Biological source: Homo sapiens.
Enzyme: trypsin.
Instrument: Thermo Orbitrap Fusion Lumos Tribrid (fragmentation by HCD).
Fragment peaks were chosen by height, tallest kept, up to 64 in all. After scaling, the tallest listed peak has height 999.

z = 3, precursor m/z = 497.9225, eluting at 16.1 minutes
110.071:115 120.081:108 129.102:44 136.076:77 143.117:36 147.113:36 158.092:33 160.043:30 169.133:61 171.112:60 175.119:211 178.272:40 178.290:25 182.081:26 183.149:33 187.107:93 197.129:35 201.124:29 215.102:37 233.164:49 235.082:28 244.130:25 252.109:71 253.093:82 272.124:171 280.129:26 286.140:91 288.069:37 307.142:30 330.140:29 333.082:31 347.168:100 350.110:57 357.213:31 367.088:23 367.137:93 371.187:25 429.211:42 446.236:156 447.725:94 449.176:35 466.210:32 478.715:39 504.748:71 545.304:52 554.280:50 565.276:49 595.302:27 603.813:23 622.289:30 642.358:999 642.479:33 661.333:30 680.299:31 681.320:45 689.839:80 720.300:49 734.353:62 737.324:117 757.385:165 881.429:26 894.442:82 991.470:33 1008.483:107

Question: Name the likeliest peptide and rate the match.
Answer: IGDVVNHDPVVGDR
ID confidence: 99%

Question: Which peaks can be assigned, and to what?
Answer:
175.12 y1+ +R
347.17 y3+ +GD
446.24 y4+ +V
545.30 y5+ +V
642.36 y6+ +P
757.39 y7+ +D
894.44 y8+ +H
447.73 y8++
1008.48 y9+ +N
504.75 y9++
554.28 y10++ +V
603.81 y11++ +V
661.33 y12++ +D
689.84 y13++ +G
171.11 b2+ +IG
286.14 b3+ +D
158.09 y1-NH3+
330.14 y3-NH3+
429.21 y4-NH3+
595.30 y11-NH3++
681.32 y13-NH3++
143.12 a2+
169.13 internal PV-CO
187.11 internal DV-CO
197.13 internal PV
215.10 internal DV
252.11 internal NH
253.09 internal HD
272.12 internal GDV
367.14 internal NHD
110.07 imm. H

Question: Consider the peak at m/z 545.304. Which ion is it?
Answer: m/z 545.304 is assigned as y5+, that is, the last 5 residues (VVGDR), charge 1+.

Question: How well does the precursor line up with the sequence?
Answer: By calculation the m/z is 497.9232, which means an error of -1.4 ppm.

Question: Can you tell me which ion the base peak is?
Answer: The ion at m/z 642.358 is y6+, corresponding to the last 6 residues (PVVGDR), charge 1+.

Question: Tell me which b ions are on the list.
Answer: b2 and b3.